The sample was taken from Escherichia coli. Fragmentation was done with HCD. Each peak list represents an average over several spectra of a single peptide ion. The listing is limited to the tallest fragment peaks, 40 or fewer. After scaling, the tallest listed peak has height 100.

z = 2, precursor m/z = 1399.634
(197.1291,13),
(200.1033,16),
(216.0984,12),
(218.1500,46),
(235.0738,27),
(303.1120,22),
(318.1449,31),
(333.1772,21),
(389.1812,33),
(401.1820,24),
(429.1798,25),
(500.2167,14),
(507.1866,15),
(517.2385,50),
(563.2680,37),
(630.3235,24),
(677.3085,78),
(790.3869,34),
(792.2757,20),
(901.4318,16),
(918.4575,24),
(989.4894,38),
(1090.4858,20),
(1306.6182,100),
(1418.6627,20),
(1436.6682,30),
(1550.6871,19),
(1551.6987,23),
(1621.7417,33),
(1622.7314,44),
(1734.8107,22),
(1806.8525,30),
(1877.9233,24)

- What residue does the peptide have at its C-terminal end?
  Lysine, written K.

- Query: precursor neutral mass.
  With 1.00728 as the proton mass, (m/z − 1.00728) × 2 = 2797.253 Da.

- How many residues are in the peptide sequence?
  Residue count: 27.

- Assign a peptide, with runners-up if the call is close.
  SM(ox)TGNC(cam)AALAALADEPGYAQINTEDAK
Assignment confidence: 99%

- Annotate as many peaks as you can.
  internal-AQ 200.1033 | internal-NT 216.0984 | y_2+ 218.1500 | b_2+ 235.0738 | internal-C(cam)AA 303.1120 | internal-PGY 318.1449 | y_3+ 333.1772 | internal-PGYA 389.1812 | b_5+ 507.1866 | internal-PGYAQ 517.2385 | y_5+ 563.2680 | internal-PGYAQI 630.3235 | y_6+ 677.3085 | y_7+ 790.3869 | b_8-NH3+ 792.2757 | y_8-NH3+ 901.4318 | y_8+ 918.4575 | y_9+ 989.4894 | y_12+ 1306.6182 | y_13-NH3+ 1418.6627 | y_14+ 1550.6871 | y_14+ iso1 1551.6987 | y_15+ 1621.7417 | y_15+ iso1 1622.7314 | y_16+ 1734.8107